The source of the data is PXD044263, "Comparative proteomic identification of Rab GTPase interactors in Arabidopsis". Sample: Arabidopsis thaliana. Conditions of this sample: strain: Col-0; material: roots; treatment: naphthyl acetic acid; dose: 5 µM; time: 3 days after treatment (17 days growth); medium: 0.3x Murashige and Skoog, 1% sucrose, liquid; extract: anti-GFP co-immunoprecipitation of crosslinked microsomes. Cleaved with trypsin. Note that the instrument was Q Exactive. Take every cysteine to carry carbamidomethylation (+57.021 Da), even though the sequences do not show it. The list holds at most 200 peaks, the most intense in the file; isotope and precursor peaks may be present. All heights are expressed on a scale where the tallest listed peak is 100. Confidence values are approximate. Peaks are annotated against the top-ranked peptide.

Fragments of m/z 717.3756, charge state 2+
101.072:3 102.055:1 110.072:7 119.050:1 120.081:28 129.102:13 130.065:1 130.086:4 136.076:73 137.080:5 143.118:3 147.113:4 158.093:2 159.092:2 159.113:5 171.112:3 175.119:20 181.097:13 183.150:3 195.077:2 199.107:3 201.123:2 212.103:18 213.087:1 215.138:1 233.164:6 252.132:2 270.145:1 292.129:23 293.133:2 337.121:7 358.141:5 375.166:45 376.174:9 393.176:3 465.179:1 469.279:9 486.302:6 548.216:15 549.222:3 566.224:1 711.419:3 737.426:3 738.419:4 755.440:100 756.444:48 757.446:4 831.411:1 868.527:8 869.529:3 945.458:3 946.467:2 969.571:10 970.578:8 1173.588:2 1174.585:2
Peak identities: Q immonium = 101.072, Y immonium = 136.076, Y immonium+i = 137.080, y1-NH3 = 158.093, internal PT-CO = 171.112, y1 = 175.119, internal PT-H2O = 181.097, internal PT = 199.107, internal TI = 215.138, internal PTA-H2O = 252.132, internal PTA = 270.145, internal YQ = 292.129, internal YQ+i = 293.133, b2 = 337.121, internal YQT-H2O = 375.166, internal YQT-H2O+i = 376.174, internal YQT = 393.176, b3 = 465.179, y4-NH3 = 469.279, y4 = 486.302, b4-H2O = 548.216, b4-H2O+i = 549.222, b4 = 566.224, y7-H2O = 737.426, y7-NH3 = 738.419, y7 = 755.440, y7+i = 756.444, y7+2i = 757.446, y8 = 868.527, y8+i = 869.529, y9 = 969.571, y9+i = 970.578
Leading candidate: [Acetyl]-MYQTIPTAPTIR, 99%
Modified residues: acetylation on the N-terminus | Calculated monoisotopic mass: 1432.7384 Da | Mass error: -1.2 ppm | Backbone bonds with an ion: 6 of 11 | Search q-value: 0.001 | Precursor neutral mass: 1432.737 Da